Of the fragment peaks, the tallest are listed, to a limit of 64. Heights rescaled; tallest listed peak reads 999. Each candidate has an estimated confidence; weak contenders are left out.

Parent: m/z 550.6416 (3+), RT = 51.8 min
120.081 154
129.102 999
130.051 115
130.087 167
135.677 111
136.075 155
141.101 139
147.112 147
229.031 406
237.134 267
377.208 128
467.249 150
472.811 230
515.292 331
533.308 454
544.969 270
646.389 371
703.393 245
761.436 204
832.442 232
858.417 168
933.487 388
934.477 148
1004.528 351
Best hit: KGFSLLATEDKEALK
ID confidence: fairly confident, 90%
Modifications: none | Molecular formula: C74H124N18O24 | Precursor error: -0.4 ppm | Bonds covered: 6 of 14 | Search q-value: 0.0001 | Protein: Poly [ADP-ribose] polymerase 1 (PARP1, P09874) | Position in protein: 182-196 | Neutral mass: 1648.903 Da | Residues whose order the peaks leave open: K1-L5, D10-L14
Annotated peaks:
120.081 154 immonium F
129.102 999 y1-18
130.051 115 ?
130.087 167 y1-17
135.677 111 ?
136.075 155 ?
141.101 139 ?
147.112 147 y1
229.031 406 ?
237.134 267 ?
377.208 128 ?
467.249 150 y8^2
472.811 230 ?
515.292 331 b5-18
533.308 454 b5
544.969 270 precursor-17^3
646.389 371 b6
703.393 245 y6
761.436 204 ?
832.442 232 y7
858.417 168 ?
933.487 388 y8
934.477 148 ?
1004.528 351 y9

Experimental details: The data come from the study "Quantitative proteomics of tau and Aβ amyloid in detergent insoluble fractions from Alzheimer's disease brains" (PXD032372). The sample was prepared from Homo sapiens. Recorded for this sample: material: frontal cortex; clinical group: Alzheimer's disease. Cleaved with Lys-N. Note that the data were acquired on Orbitrap Eclipse with HCD fragmentation.